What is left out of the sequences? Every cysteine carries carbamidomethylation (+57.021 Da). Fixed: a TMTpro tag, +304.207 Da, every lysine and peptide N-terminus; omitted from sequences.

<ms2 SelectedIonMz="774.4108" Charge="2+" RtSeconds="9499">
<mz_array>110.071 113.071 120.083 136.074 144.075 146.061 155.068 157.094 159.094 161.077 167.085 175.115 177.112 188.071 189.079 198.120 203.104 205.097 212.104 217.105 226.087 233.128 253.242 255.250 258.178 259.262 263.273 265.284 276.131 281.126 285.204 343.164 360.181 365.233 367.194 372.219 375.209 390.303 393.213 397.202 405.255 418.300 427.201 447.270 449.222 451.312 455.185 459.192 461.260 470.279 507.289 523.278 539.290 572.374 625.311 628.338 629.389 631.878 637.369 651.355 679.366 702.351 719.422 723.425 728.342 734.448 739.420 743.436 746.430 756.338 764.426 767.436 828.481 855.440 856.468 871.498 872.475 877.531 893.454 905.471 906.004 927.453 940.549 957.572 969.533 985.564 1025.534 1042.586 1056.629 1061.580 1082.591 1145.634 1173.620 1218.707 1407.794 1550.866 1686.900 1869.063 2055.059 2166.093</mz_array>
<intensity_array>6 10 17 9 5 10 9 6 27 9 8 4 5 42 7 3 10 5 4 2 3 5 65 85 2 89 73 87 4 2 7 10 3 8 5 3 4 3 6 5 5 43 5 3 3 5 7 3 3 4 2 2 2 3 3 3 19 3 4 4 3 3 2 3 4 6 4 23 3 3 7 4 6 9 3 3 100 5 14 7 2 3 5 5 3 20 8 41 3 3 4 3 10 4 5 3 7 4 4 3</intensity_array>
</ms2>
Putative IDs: {"LPGGNEIGMVAW": 0.99}
Theoretical neutral mass: 1546.8138 Da
Error: -4.4 ppm
Share of listed intensity explained: 29%
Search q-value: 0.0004
Source protein: Acetyl-CoA carboxylase 1 (Acaca, A0A8C2N3F7)
Residues: 1689-1700
Cleavage: one end was not made by the enzyme
Order taken from the database: P2-G3
Peaks accounted for: y1+ at 205.097, y2+ at 276.131, y3+ at 375.209, b1+ at 418.300, b3+ at 572.374, b4+ at 629.389, b5+ at 743.436, b6+ at 872.475, b7+ at 985.564, b8+ at 1042.586, b9+ at 1173.620, b6-NH3+ at 855.440, a1+ at 390.303, a7+ at 957.572, a9+ at 1145.634, int. PGG at 212.104, int. PGGNE at 455.185, imm(W) at 159.094

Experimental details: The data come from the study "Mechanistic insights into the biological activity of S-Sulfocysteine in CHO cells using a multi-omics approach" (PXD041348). Sampled organism(s): Cricetulus griseus. Sample conditions: run type: fraction series; strain: CHO-K1 GS; material: cells; extract: tryptic peptides, high pH reversed-phase fraction; fraction: fraction 3. Peptides were produced with trypsin as the protease. The instrument was timsTOF Pro.